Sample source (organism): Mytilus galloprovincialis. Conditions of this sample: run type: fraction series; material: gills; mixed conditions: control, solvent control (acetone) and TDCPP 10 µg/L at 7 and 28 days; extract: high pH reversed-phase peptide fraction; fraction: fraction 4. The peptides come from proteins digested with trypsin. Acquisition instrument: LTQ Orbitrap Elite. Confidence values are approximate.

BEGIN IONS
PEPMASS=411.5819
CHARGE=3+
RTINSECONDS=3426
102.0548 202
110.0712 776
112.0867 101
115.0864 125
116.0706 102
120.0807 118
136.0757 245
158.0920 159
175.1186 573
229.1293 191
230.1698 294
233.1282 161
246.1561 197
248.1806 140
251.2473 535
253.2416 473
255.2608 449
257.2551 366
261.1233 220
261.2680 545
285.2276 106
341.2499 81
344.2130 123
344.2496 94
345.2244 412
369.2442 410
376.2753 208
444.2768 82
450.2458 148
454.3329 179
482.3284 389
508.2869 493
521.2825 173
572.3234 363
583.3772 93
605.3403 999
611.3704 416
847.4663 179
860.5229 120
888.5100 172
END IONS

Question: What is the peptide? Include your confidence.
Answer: [TMT6plex]-RLEPYVAR - confident

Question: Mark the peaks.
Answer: 102.05 immonium E, 112.09 immonium R-NH3, 136.08 immonium Y, 158.09 y(1)-NH3, 175.12 y(1), 229.13 y(2)-NH3, 230.17 tag ion, 246.16 y(2), 345.22 y(3), 482.33 b(2)-NH3, 508.29 y(4), 605.34 y(5), 611.37 b(3)-NH3, 847.47 y(7), 860.52 a(5), 888.51 b(5)

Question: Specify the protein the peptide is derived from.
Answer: Protein phosphatase 1 regulatory subunit 32 (MGAL_10B083336, A0A8B6DUH0), residues 426 to 433.

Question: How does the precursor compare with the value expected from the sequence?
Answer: Theoretical m/z 411.5819; mass error -0.1 ppm.